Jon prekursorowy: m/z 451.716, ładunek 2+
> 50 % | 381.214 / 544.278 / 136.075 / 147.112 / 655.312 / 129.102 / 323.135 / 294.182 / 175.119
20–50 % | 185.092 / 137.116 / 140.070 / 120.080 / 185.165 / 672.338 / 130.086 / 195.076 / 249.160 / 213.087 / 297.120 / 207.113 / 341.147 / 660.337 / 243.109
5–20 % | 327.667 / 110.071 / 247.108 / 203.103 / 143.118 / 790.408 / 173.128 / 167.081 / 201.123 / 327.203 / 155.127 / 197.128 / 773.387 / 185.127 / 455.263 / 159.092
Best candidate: ETQYSFK, firm
Chemical formula: C41H59N9O14
Calculated mass: 901.4181 Da
Intensity explained: 54%
Backbone bonds with an ion: 6 of 6
Protein match: Kinesin-like protein KIF23 (KIF23, Q02241)
Position in protein: 70-76
Taxon: Homo sapiens
Order not fixed by the main ion series: none
Peaks accounted for: 147.112 -> y1+, 294.182 -> y2+, 381.214 -> y3+, 544.278 -> y4+, 672.338 -> y5+, 773.387 -> y6+, 129.102 -> y1-H2O+, 130.086 -> y1-NH3+, 655.312 -> y5-NH3+, 327.667 -> y5-H2O++, 213.087 -> b2-H2O+, 341.147 -> b3-H2O+, 203.103 -> a2+, 120.080 -> Imm-F, 136.075 -> Imm-Y

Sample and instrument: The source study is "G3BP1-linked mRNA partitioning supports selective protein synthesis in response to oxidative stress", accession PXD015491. The material is from Homo sapiens. Experimental condition: strain: PC-3; material: cells; extract: streptavidin pull-down of APEX-biotinylated proteins; silac mix: light empty-vector APEX control and heavy APEX-G3BP1. Enzyme used for proteolysis: trypsin. The mass spectrometer used was Orbitrap Fusion Lumos, with HCD as the fragmentation method.